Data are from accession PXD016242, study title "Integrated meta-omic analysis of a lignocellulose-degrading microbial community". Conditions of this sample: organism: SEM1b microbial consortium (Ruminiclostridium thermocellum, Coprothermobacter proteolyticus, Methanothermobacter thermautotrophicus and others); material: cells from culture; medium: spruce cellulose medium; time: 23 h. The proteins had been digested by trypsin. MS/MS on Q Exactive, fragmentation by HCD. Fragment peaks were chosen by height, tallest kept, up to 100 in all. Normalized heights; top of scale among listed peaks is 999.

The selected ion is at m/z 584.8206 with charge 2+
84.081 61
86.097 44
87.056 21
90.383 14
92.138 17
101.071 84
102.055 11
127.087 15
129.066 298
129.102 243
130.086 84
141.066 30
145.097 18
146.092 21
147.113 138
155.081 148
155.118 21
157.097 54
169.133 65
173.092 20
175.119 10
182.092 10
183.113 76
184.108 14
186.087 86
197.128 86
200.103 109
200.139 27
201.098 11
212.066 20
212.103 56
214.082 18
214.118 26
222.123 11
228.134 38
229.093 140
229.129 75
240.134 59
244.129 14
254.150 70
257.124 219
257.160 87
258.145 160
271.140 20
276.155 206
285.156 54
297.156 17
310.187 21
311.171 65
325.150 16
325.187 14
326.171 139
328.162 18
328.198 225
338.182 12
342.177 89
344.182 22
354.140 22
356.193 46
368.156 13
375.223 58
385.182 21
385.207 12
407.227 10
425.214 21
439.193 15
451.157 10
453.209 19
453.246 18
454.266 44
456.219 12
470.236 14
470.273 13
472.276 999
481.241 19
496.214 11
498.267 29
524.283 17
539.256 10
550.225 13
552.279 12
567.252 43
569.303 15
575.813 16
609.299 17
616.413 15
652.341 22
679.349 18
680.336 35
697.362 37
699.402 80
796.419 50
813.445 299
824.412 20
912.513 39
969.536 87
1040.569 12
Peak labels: y1 +K = 147.11, y2 +E = 276.16, y3 +V = 375.22, y4 +P = 472.28, y6 +NI = 699.40, y7 +N = 813.45, y7++ = 407.23, y8 +V = 912.51, y9 +G = 969.54, y10 +A = 1040.57, b2 +AG = 129.07, b3 +A = 200.10, b4 +G = 257.12, b5 +V = 356.19, b6 +N = 470.24, b8 +NI = 697.36, y1-H2O = 129.10, y1-NH3 = 130.09, y2-H2O = 258.15, y4-H2O = 454.27, y7-NH3 = 796.42, b3-H2O = 182.09, b5-H2O = 338.18, b6-NH3 = 453.21, b7-NH3 = 567.25, b8-H2O = 679.35, b8-NH3 = 680.34, a2 = 101.07, a4 = 229.13, a5 = 328.20, precursor-H2O++ = 575.81, int. GV = 157.10, int. PV-CO = 169.13, int. GAG = 186.09, int. PV = 197.13, int. NI-CO = 200.14, int. NN-CO = 201.10, int. VN = 214.12, int. NI = 228.13, int. NN = 229.09, int. GVN = 271.14, int. GAGV = 285.16, int. NIP = 325.19, int. PVE = 326.17, int. VNN = 328.16, int. NNI = 342.18, int. GVNN = 385.18, K-NH3 immonium = 84.08, L/I immonium = 86.10, N immonium = 87.06, E immonium = 102.06
Candidate peptides:
#1 AGAGVNNIPVEK	0.99
Formula: C50H85N15O17
Calculated mass: 1167.6248 Da
Mass error: +1.6 ppm
Taxon: Acetivibrio thermocellus
Order taken from the database: A1-G2, N7-I8